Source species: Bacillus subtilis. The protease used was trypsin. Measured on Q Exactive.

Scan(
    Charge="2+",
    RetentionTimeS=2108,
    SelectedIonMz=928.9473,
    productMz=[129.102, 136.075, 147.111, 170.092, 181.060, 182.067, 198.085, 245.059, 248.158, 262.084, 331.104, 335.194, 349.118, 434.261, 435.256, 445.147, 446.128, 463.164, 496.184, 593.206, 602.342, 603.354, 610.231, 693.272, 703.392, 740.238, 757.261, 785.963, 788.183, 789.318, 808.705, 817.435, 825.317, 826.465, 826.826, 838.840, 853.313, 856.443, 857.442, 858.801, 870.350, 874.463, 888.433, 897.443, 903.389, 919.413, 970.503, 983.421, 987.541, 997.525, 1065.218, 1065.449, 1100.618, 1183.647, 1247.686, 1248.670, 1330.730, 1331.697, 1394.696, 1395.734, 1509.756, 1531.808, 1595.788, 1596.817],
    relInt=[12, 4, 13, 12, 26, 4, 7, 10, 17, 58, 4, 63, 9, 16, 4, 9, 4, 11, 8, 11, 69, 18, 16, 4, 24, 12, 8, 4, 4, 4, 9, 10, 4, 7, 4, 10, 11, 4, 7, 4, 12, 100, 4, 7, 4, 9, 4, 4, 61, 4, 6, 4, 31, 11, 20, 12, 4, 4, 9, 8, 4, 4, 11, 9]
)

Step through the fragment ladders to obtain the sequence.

At charge 2+, a precursor m/z of 928.9473 gives a neutral mass of 1855.880 Da.

y series | from C-terminus | start H2O + H+ (19.018):
y1 147.111: +128.093 = K
y2 248.158: +101.047 = T
y3 335.194: +87.036 = S
y4 434.261: +99.067 = V
y6 602.342: +168.081 = a gap that could be A + P
y7 703.392: +101.050 = T
y8 817.435: +114.043 = N
y9 874.463: +57.028 = G
y10 987.541: +113.078 = L/I
y11 1100.618: +113.077 = L/I
y 1595.788: +495.170 = residues left unassigned
End of the y ladder to MH+: 261.10 = a gap that could be F + N

b ions: N-terminus first, starting mass one proton (1.007):
b2 262.084: +261.077 = a gap that could be C(+57.02) + T, or M(+15.99) + N
b3 349.118: +87.034 = S
b4 463.164: +114.046 = N
b5 610.231: +147.067 = F
b6 757.261: +147.030 = M(+15.99)
b7 870.350: +113.089 = L/I
b8 983.421: +113.071 = L/I

Reading, N- to C-terminus: (261.077 Da)SNFM(ox)LLGNT(168.081 Da)VSTK (unresolved stretches are given as masses). L stands for leucine or isoleucine, which have the same mass.

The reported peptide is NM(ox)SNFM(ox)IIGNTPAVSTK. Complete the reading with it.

261.077 = NM(ox) (calculated 261.078)
168.081 = PA (calculated 168.090)
Whole peptide: calculated 1855.881 Da, measured 1855.880.

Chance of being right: 0.99
Peak annotations: 129.10 (y1-H2O), 147.11 (y1), 198.09 (b2-CH4SO), 245.06 (b2-NH3), 248.16 (y2), 262.08 (b2), 331.10 (b3-H2O), 335.19 (y3), 349.12 (b3), 434.26 (y4), 445.15 (b4-H2O), 446.13 (b4-NH3), 463.16 (b4), 496.18 (internal M(ox)SNF), 593.21 (b5-NH3), 602.34 (y6), 610.23 (b5), 703.39 (y7), 740.24 (b6-NH3), 757.26 (b6), 817.44 (y8), 853.31 (b7-NH3), 856.44 (y9-H2O), 857.44 (y9-NH3), 870.35 (b7), 874.46 (y9), 970.50 (y10-NH3), 983.42 (b8), 987.54 (y10), 1100.62 (y11), 1247.69 (y12), 1330.73 (y13-CH4SO), 1531.81 (y15-CH4SO), 1595.79 (y15)